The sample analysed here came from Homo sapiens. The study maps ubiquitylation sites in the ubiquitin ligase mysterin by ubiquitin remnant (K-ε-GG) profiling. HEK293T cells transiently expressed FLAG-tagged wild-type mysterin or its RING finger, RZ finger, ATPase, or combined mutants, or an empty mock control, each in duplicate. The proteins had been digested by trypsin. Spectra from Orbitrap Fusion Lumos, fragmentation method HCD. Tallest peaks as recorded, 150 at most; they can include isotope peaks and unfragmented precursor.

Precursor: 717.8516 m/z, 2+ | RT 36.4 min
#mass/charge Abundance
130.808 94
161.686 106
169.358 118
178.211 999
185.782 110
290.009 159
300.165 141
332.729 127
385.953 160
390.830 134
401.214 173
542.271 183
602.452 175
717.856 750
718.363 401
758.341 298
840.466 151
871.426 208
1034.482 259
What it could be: {"K[+114.0429]GTYLTDETHR": "99%"}
Modifications: a diglycine remnant of ubiquitin on K1
Calculated mass: 1433.6899 Da
Error: -0.9 ppm
Intensity explained: 51%
Species: Homo sapiens
Fragment annotation: prec²⁺ 717.856, prec²⁺ iso1 718.363, y_6 758.341, y_8 1034.482, y_7 871.426, y_4 542.271, b_3 401.214, b_2 300.165